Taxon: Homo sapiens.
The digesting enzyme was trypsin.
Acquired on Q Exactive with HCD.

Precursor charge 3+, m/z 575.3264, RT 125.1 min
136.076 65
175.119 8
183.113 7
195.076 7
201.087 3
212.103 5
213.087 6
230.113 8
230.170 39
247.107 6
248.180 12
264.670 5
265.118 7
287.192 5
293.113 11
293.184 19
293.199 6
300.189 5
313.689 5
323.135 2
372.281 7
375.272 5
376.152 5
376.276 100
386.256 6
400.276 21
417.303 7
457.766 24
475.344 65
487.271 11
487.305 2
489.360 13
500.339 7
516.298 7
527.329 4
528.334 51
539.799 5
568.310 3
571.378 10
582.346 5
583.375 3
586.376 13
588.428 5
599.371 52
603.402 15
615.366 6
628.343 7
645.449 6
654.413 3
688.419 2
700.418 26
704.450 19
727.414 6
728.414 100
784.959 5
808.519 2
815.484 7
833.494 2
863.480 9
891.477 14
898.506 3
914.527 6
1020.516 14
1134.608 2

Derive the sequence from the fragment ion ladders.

The 3+ precursor ion, m/z 575.3264, has neutral mass 1722.957 Da.

In the y series, reading runs from the C-terminus and begins at water plus a proton (19.018):
y1 376.276: +357.258 = K(+229.16)
y2 475.344: +99.068 = V
y3 603.402: +128.058 = Q
y4 704.450: +101.048 = T
y5 833.494: +129.044 = E
Delta mass, final y ion to intact peptide (MH+): 890.47 = an open gap

b-ion series, N-terminus onward, starting at 1.007 (a proton):
b1 287.192: +286.185 = G with the terminal +229.16
b2 400.276: +113.084 = L/I
b3 528.334: +128.058 = Q
b4 599.371: +71.037 = A
b5 728.414: +129.043 = E
b6 891.477: +163.063 = Y
b7 1020.516: +129.039 = E

Peptide matched to the spectrum: [TMT6plex]-GLQAEYETQVK[TMT6plex], computed mass 1722.956 Da. The steps do not tell L from I, so the letters chosen there are not shown by the ladders.

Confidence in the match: confident
What each peak is: 136.076 is imm. Y; 201.087 is int AE; 212.103 is int TQ-H2O; 230.113 is int TQ; 230.170 is tag ion; 265.118 is int EY-CO; 287.192 is b1; 293.113 is int EY; 372.281 is a2; 376.276 is y1; 400.276 is b2; 475.344 is y2; 500.339 is a3; 528.334 is b3; 571.378 is a4; 582.346 is b4-NH3; 586.376 is y3-NH3; 599.371 is b4; 603.402 is y3; 700.418 is a5; 704.450 is y4; 728.414 is b5; 815.484 is y5-H2O; 833.494 is y5; 863.480 is a6; 891.477 is b6; 1020.516 is b7
Probable co-eluting peptide: [TMT6plex]-RTIAQDYGVLK[TMT6plex]/3 at m/z 574.68, with 489.360 is y2; 588.428 is y3; 645.449 is y4; 914.527 is b6; 1134.608 is b8